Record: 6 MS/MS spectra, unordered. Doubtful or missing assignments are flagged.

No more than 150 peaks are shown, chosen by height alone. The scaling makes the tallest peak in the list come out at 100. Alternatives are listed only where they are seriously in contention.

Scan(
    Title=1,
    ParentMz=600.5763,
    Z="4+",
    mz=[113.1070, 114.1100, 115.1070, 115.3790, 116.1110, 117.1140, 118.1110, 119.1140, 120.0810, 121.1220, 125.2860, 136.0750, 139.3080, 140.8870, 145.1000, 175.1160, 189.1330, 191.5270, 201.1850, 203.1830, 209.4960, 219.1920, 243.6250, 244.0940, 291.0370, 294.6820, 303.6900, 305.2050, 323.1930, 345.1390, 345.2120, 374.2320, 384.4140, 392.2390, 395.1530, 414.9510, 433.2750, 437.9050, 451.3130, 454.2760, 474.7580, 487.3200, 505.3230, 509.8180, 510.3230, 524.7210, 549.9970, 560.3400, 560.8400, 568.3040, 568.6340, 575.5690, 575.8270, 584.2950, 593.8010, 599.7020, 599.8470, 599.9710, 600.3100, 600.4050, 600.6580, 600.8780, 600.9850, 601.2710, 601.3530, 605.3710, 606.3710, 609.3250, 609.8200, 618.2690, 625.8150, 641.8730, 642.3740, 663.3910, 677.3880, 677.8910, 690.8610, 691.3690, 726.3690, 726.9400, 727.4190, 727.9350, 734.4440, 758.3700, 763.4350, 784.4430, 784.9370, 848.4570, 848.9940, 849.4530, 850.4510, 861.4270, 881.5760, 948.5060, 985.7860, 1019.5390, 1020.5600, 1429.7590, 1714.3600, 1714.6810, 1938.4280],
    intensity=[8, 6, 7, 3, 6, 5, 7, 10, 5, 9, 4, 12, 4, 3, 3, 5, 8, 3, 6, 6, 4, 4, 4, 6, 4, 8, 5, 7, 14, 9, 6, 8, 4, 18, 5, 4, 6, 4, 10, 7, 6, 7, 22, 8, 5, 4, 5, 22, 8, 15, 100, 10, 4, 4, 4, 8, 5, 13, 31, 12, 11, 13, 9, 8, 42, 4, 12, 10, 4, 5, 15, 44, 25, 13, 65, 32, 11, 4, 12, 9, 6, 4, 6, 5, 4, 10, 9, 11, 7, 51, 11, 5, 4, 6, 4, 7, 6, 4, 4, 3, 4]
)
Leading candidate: [iTRAQ8plex]-SITGADVAYTAK[iTRAQ8plex]LS[Phospho]ASR [weak]; or [iTRAQ8plex]-SITGADVAYTAK[iTRAQ8plex]LSAS[Phospho]R [weak]; or [iTRAQ8plex]-SITGADVAYT[Phospho]AK[iTRAQ8plex]LSASR [very weak]
Organism: Phaeodactylum tricornutum | Precursor neutral mass: 2398.276 Da
Fragment assignments, assuming the first:
175.1160 → y1
609.3250 → y8^2
690.8610 → y9^2
726.3690 → y10^2
392.2390 → b1
505.3230 → b2
606.3710 → b3
663.3910 → b4
849.4530 → b6
948.5060 → b7
1019.5390 → b8
509.8180 → y7-H3PO4^2
560.3400 → y8-H3PO4^2
641.8730 → y9-H3PO4^2
677.3880 → y10-H3PO4^2
784.4430 → y12-H3PO4^2
848.4570 → y14-H3PO4^2
487.3200 → b2-H2O
1020.5600 → b15-H3PO4^2
345.1390 → internal TGAD
136.0750 → Imm-Y
113.1070 → tag reporter
114.1100 → tag reporter
115.1070 → tag reporter
116.1110 → tag reporter
117.1140 → tag reporter
118.1110 → tag reporter
119.1140 → tag reporter
121.1220 → tag reporter
510.3230 → y7-H3PO4^2 M+1
560.8400 → y8-H3PO4^2 M+1
642.3740 → y9-H3PO4^2 M+1
677.8910 → y10-H3PO4^2 M+1
691.3690 → y9^2 M+1
850.4510 → b6 M+1

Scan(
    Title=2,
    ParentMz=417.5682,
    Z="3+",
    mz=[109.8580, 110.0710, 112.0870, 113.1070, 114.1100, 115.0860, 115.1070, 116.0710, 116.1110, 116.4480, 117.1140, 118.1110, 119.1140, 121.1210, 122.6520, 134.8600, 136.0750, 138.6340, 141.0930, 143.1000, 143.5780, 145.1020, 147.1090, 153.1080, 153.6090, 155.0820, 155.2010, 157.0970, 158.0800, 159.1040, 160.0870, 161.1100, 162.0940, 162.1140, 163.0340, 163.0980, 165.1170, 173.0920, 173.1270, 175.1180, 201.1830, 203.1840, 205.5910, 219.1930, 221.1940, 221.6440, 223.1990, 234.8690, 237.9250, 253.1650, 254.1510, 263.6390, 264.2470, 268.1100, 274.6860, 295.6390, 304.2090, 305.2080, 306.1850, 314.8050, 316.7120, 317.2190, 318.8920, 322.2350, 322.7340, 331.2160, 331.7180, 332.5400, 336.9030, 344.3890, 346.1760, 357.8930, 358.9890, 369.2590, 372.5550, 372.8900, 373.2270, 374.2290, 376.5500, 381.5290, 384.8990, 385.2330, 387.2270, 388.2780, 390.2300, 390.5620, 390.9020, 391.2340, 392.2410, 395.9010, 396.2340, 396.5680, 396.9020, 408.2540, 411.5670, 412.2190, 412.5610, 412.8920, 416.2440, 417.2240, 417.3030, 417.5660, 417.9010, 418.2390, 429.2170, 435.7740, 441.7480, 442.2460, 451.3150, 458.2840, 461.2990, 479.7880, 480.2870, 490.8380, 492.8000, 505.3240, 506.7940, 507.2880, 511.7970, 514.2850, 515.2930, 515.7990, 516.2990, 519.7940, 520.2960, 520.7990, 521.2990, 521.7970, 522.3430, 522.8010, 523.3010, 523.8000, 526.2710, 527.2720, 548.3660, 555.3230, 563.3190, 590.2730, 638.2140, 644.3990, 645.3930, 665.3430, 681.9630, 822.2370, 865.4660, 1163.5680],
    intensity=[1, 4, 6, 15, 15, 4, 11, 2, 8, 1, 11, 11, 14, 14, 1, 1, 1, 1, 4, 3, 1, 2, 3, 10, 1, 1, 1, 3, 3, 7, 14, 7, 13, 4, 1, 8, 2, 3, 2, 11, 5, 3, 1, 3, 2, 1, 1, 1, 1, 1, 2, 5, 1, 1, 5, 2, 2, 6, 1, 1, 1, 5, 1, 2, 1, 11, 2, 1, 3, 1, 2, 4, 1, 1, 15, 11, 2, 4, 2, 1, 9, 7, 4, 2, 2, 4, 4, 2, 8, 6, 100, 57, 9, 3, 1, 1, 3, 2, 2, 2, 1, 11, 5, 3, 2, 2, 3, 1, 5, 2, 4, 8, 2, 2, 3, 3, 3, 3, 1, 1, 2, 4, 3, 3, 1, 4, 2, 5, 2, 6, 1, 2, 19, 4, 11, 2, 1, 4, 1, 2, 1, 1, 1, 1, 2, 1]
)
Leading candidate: [iTRAQ8plex]-SLRPGM[Oxidation]NR [strong]
Modifications: an iTRAQ 8-plex tag on the N-terminus and oxidation on M6 | Organism: Phaeodactylum tricornutum | Precursor neutral mass: 1249.683 Da
Fragment assignments:
175.1180 → y1
590.2730 → y5
295.6390 → y5^2
392.2410 → b1
505.3240 → b2
331.2160 → b3^2
408.2540 → b5^2
429.2170 → y4-CH4SO
526.2710 → y5-CH4SO
263.6390 → y5-CH4SO^2
644.3990 → b3-NH3
396.2340 → precursor-CH4SO^3
411.5670 → precursor-H2O^3
417.5660 → precursor^3
112.0870 → Imm-R-NH3
113.1070 → tag reporter
114.1100 → tag reporter
115.1070 → tag reporter
116.1110 → tag reporter
117.1140 → tag reporter
118.1110 → tag reporter
119.1140 → tag reporter
121.1210 → tag reporter
331.7180 → b3^2 M+1
396.5680 → precursor-CH4SO^3 M+1
396.9020 → precursor-CH4SO^3 M+2
417.9010 → precursor^3 M+1
418.2390 → precursor^3 M+2
527.2720 → y5-CH4SO M+1

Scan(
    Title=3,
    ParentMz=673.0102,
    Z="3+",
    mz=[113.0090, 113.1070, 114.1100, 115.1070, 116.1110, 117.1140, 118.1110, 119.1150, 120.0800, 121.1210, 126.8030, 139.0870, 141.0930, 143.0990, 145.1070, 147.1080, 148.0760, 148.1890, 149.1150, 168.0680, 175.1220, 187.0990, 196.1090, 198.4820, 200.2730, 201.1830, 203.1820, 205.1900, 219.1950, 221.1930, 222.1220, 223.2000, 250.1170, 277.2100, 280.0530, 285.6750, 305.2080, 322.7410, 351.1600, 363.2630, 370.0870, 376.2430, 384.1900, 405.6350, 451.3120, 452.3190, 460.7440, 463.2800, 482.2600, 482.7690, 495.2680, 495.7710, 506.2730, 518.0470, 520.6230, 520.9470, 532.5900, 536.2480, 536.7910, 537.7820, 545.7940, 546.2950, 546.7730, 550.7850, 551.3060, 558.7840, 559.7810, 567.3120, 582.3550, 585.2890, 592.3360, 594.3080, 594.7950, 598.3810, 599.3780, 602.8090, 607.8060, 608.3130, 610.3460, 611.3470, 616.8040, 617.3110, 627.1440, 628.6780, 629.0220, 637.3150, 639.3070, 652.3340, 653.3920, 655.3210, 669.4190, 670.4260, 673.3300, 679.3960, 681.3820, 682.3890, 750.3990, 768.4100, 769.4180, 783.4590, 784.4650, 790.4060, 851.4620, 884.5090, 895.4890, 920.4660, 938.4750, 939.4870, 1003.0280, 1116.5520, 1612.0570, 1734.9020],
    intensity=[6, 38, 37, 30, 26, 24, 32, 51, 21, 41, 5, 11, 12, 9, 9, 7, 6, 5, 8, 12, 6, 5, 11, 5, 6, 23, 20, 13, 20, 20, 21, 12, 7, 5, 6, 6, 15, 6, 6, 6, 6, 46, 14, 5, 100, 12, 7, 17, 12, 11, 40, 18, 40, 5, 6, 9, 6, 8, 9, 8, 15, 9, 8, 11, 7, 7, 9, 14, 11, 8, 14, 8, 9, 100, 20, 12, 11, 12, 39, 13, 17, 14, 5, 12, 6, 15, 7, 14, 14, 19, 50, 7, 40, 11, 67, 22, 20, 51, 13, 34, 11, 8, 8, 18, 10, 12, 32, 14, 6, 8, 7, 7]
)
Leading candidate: [iTRAQ8plex]-ASFASTS[Phospho]PTNAFK[iTRAQ8plex] [strong]; or [iTRAQ8plex]-ASFAST[Phospho]SPTNAFK[iTRAQ8plex] [very weak]
Modifications: an iTRAQ 8-plex tag on the N-terminus, phosphorylation on S7 and an iTRAQ 8-plex tag on K13 | Organism: Phaeodactylum tricornutum | Precursor neutral mass: 2016.009 Da
Fragment assignments, assuming the first:
451.3120 → y1
598.3810 → y2
669.4190 → y3
783.4590 → y4
884.5090 → y5
376.2430 → b1
463.2800 → b2
610.3460 → b3
681.3820 → b4
768.4100 → b5
482.7690 → y6-NH3^2
592.3360 → b3-H2O
750.3990 → b5-H2O
938.4750 → b7-H3PO4
582.3550 → a3
305.2080 → cleaved tag
113.1070 → tag reporter
114.1100 → tag reporter
115.1070 → tag reporter
116.1110 → tag reporter
117.1140 → tag reporter
118.1110 → tag reporter
119.1150 → tag reporter
121.1210 → tag reporter
452.3190 → y1 M+1
611.3470 → b3 M+1
670.4260 → y3 M+1
682.3890 → b4 M+1
769.4180 → b5 M+1
784.4650 → y4 M+1

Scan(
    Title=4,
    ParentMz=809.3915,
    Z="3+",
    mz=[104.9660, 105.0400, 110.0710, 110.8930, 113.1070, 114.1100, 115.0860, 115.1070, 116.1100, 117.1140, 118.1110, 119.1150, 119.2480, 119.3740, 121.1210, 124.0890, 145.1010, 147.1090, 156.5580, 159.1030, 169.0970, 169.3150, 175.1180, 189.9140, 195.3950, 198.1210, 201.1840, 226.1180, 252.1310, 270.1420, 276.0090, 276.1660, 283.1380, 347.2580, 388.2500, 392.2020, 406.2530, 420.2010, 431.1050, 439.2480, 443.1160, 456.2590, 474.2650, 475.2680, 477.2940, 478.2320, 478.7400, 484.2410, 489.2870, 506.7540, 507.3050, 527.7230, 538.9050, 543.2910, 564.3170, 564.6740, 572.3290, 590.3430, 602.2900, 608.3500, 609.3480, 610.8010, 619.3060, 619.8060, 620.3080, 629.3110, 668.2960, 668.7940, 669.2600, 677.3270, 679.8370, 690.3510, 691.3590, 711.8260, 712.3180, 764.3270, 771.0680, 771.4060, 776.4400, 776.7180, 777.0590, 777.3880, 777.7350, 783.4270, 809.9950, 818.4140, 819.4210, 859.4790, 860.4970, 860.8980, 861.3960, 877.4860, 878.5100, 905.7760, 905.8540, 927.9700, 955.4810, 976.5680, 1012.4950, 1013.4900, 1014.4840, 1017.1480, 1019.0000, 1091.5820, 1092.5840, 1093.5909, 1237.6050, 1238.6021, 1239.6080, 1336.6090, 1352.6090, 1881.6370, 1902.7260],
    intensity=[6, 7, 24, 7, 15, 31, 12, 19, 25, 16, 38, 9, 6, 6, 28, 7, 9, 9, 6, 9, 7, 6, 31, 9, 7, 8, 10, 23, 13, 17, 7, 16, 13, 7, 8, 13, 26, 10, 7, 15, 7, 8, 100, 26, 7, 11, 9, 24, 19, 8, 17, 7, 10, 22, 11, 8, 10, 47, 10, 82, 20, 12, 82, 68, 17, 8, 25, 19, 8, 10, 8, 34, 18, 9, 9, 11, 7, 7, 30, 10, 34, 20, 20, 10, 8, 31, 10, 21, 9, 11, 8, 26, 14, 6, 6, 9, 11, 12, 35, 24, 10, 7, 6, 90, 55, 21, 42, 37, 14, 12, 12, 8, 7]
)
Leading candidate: [iTRAQ8plex]-TTTPATVDPQGHQFS[Phospho]PTTR [very strong]
Modifications: an iTRAQ 8-plex tag on the N-terminus and phosphorylation on S15 | Organism: Phaeodactylum tricornutum | Precursor neutral mass: 2425.153 Da
Fragment assignments:
175.1180 → y1
276.1660 → y2
474.2650 → y4
668.2960 → y11^2
406.2530 → b1
507.3050 → b2
608.3500 → b3
776.4400 → b5
877.4860 → b6
976.5680 → b7
1091.5820 → b8
456.2590 → y4-H2O
543.2910 → y5-H3PO4
690.3510 → y6-H3PO4
818.4140 → y7-H3PO4
955.4810 → y8-H3PO4
478.2320 → y8-H3PO4^2
1012.4950 → y9-H3PO4
506.7540 → y9-H3PO4^2
1237.6050 → y11-H3PO4
619.3060 → y11-H3PO4^2
1352.6090 → y12-H3PO4
489.2870 → b2-H2O
590.3430 → b3-H2O
859.4790 → b6-H2O
927.9700 → b15-H3PO4^2
776.7180 → precursor-H3PO4^3
169.0970 → internal PA
198.1210 → internal PQ-CO
226.1180 → internal PQ
252.1310 → internal TPA-H2O
270.1420 → internal TPA
283.1380 → internal PQG
484.2410 → internal PATVD
110.0710 → Imm-H
113.1070 → tag reporter
114.1100 → tag reporter
115.1070 → tag reporter
116.1100 → tag reporter
117.1140 → tag reporter
118.1110 → tag reporter
119.1150 → tag reporter
121.1210 → tag reporter
475.2680 → y4 M+1
609.3480 → b3 M+1
619.8060 → y11-H3PO4^2 M+1
620.3080 → y11-H3PO4^2 M+2
668.7940 → y11^2 M+1
691.3590 → y6-H3PO4 M+1
819.4210 → y7-H3PO4 M+1
1013.4900 → y9-H3PO4 M+1
1092.5840 → b8 M+1
1093.5909 → b8 M+2
1238.6021 → y11-H3PO4 M+1
1239.6080 → y11-H3PO4 M+2

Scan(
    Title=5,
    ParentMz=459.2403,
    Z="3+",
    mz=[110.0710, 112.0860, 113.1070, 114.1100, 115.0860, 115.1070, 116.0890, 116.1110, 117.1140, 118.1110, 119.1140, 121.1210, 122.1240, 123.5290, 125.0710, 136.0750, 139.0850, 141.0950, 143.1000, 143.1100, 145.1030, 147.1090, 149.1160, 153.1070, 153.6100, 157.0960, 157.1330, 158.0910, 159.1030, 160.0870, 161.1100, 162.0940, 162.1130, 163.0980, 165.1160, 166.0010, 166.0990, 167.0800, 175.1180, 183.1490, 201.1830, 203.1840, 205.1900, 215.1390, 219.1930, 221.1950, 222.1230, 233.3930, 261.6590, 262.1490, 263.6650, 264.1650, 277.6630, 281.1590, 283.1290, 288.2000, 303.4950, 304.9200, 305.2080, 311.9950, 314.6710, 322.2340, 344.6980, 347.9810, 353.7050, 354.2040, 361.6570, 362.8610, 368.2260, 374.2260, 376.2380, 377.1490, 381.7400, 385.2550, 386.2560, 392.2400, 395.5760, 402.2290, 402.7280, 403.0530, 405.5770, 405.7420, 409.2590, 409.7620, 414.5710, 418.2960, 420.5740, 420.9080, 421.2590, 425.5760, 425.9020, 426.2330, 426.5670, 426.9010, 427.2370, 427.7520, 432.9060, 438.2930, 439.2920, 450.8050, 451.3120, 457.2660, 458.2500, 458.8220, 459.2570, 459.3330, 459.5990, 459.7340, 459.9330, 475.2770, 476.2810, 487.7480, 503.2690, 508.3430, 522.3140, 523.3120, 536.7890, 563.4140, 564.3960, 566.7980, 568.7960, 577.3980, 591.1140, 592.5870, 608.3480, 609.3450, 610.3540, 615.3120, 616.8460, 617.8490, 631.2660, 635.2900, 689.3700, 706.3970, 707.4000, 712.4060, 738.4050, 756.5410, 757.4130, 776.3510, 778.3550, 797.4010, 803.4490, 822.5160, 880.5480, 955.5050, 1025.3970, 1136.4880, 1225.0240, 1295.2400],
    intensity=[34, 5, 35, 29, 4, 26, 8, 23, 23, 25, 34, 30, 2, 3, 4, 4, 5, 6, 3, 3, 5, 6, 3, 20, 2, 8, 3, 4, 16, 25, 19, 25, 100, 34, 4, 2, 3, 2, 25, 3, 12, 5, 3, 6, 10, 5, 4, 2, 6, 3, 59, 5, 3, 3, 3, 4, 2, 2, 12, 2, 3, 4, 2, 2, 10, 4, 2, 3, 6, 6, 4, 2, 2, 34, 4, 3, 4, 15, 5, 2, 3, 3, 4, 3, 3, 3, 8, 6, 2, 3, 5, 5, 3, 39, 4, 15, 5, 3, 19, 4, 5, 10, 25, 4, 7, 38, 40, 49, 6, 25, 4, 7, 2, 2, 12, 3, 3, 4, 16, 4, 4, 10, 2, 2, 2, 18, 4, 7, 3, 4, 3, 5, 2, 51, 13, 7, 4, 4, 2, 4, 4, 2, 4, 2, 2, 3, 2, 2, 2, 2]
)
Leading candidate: [iTRAQ8plex]-ST[Phospho]PPSHPLR [strong]; or [iTRAQ8plex]-S[Phospho]TPPSHPLR [very weak]
Modifications: an iTRAQ 8-plex tag on the N-terminus and phosphorylation on T2 | Organism: Phaeodactylum tricornutum | Precursor neutral mass: 1374.699 Da
Fragment assignments, assuming the first:
175.1180 → y1
288.2000 → y2
385.2550 → y3
522.3140 → y4
261.6590 → y4^2
609.3450 → y5
706.3970 → y6
353.7050 → y6^2
803.4490 → y7
402.2290 → y7^2
392.2400 → b1
158.0910 → y1-NH3
368.2260 → y3-NH3
689.3700 → y6-NH3
344.6980 → y6-H2O^2
475.2770 → b2-H3PO4
110.0710 → Imm-H
112.0860 → Imm-R-NH3
113.1070 → tag reporter
114.1100 → tag reporter
115.1070 → tag reporter
116.1110 → tag reporter
117.1140 → tag reporter
118.1110 → tag reporter
119.1140 → tag reporter
121.1210 → tag reporter
122.1240 → tag reporter M+1
354.2040 → y6^2 M+1
386.2560 → y3 M+1
402.7280 → y7^2 M+1
476.2810 → b2-H3PO4 M+1
610.3540 → y5 M+1
707.4000 → y6 M+1

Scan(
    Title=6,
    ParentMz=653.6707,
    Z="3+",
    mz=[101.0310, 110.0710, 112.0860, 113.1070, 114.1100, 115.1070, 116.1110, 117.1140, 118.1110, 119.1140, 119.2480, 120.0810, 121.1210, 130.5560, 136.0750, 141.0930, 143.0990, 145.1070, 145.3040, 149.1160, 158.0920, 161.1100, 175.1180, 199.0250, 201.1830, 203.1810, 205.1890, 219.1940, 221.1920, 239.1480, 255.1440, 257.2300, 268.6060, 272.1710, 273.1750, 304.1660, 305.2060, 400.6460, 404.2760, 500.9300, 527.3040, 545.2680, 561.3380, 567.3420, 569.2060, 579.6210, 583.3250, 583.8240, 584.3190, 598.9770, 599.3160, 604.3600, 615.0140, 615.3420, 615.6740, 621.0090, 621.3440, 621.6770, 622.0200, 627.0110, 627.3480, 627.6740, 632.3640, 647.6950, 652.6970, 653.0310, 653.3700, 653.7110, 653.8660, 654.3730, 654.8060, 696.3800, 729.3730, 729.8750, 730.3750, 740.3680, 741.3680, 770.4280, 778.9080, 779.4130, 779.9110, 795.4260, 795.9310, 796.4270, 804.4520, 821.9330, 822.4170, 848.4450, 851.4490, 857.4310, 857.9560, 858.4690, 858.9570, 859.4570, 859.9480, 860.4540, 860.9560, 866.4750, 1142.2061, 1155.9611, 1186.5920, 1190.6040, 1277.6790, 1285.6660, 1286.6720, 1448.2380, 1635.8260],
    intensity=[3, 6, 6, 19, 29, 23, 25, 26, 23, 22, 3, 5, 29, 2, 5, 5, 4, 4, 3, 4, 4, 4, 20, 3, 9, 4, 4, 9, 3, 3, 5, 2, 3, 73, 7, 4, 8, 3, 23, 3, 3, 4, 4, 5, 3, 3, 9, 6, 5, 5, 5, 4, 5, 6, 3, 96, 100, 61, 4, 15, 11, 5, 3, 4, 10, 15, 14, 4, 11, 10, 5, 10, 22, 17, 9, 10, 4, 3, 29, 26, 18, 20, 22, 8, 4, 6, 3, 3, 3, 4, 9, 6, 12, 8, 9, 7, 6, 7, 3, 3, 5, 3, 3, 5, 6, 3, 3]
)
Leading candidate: [iTRAQ8plex]-VYELGVRPGSSAS[Phospho]PR [strong]
Modifications: an iTRAQ 8-plex tag on the N-terminus and phosphorylation on S13 | Organism: Phaeodactylum tricornutum | Precursor neutral mass: 1957.990 Da
Fragment assignments:
175.1180 → y1
272.1710 → y2
404.2760 → b1
567.3420 → b2
696.3800 → b3
866.4750 → b5
561.3380 → b7^2
158.0920 → y1-NH3
255.1440 → y2-NH3
740.3680 → y8-H3PO4
583.3250 → y12-H3PO4^2
729.3730 → y14-H3PO4^2
795.4260 → b13-H3PO4^2
621.0090 → precursor-H3PO4^3
112.0860 → Imm-R-NH3
136.0750 → Imm-Y
113.1070 → tag reporter
114.1100 → tag reporter
115.1070 → tag reporter
116.1110 → tag reporter
117.1140 → tag reporter
118.1110 → tag reporter
119.1140 → tag reporter
121.1210 → tag reporter
273.1750 → y2 M+1
583.8240 → y12-H3PO4^2 M+1
621.3440 → precursor-H3PO4^3 M+1
621.6770 → precursor-H3PO4^3 M+2
729.8750 → y14-H3PO4^2 M+1
730.3750 → y14-H3PO4^2 M+2
741.3680 → y8-H3PO4 M+1
795.9310 → b13-H3PO4^2 M+1
796.4270 → b13-H3PO4^2 M+2

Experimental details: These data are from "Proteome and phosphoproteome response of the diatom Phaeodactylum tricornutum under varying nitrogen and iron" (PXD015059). The sample was obtained from Phaeodactylum tricornutum. The proteins had been digested by trypsin. Data were collected on LTQ Orbitrap Velos.